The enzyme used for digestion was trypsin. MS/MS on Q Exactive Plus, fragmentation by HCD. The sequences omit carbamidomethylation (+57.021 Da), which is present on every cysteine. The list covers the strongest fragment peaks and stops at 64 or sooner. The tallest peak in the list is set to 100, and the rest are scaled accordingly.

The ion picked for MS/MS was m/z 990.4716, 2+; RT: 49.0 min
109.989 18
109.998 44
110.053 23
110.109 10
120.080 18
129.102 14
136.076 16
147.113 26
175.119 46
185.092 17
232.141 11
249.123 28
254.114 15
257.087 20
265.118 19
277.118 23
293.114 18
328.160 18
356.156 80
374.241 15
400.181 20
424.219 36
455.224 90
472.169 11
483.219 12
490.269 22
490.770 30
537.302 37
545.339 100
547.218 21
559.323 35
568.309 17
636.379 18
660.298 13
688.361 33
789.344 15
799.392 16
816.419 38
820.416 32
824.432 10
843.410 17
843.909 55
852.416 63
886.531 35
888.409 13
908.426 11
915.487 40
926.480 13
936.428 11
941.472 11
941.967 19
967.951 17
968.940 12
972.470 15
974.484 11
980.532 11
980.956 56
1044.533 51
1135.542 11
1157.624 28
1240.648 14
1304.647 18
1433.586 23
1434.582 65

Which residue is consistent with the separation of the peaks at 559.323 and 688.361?
Delta = 129.038; match: glutamate (E) (residue mass 129.043).

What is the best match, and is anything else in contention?
FEPSSQM(+15.99)IEVQEGQNLK
Conf.: 99%
Next best: n/a

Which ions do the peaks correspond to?
120.080 imm. F, 129.102 y1-H2O, 147.113 y1, 249.123 a2, 277.118 b2, 356.156 b3-H2O, 374.241 y3, 400.181 internal PSSQ, 547.218 internal PSSQM(+15.99), 559.323 y5, 660.298 internal PSSQM(+15.99)I, 688.361 y6, 799.392 y7-NH3, 816.419 y7, 820.416 y15-CH4SO++, 843.410 y15-H2O++, 843.909 y15-NH3++, 852.416 y15++, 908.426 y16-NH3++, 915.487 y8, 1044.533 y9, 1157.624 y10, 1240.648 y11-CH4SO, 1304.647 y11

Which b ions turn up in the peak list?
b2.

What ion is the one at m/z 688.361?
m/z 688.361 represents y6, namely the last 6 residues (EGQNLK), charge 1+.